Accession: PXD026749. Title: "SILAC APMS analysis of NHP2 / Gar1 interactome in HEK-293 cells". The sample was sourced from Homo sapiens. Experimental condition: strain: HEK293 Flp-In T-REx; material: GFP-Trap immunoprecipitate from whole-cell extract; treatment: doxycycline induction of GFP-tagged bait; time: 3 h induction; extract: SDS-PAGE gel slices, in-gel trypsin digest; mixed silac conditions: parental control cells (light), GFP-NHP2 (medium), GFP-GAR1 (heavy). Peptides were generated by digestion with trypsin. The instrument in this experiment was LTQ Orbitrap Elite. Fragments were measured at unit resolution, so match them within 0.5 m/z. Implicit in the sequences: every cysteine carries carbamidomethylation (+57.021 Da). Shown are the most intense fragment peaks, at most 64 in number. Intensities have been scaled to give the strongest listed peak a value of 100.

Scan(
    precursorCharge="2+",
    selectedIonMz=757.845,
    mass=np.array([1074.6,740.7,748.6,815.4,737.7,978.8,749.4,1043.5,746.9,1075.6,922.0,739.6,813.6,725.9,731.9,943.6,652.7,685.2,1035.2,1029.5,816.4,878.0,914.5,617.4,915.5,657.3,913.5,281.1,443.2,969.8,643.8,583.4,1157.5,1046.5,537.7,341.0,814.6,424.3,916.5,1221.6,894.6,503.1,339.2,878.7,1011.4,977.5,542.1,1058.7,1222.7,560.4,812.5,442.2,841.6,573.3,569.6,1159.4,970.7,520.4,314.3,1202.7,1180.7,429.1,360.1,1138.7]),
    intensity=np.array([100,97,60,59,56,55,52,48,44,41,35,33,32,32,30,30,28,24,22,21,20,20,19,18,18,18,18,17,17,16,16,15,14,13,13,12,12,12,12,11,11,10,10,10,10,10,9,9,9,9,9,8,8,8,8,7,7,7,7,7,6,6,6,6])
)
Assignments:
314.3: y2 +ER[+10.0083]
443.2: y3 +E
542.1: y4 +V
657.3: y5 +D
815.4: y7 +SA
914.5: y8 +V
1029.5: y9 +D
1011.4: y9-H2O
339.2: b3-H2O
583.4: b5-H2O
841.6: b8-NH3
573.3: a5
748.6: prec-H2O(2+)
816.4: y7 isotope
Peptide candidates:
  ELNEDVSADVEER[+10.0083]	high
Mods: a heavy SILAC label on R13 | Chemical formula: C54[13C]6H97N13[15N]4O28 | Bond coverage: 7 of 12 | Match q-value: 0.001 | From protein: Gem-associated protein 5 (GEMIN5, Q8TEQ6) | Residues: 878-890 | Protein's organism: Homo sapiens | Precursor neutral mass: 1513.675 Da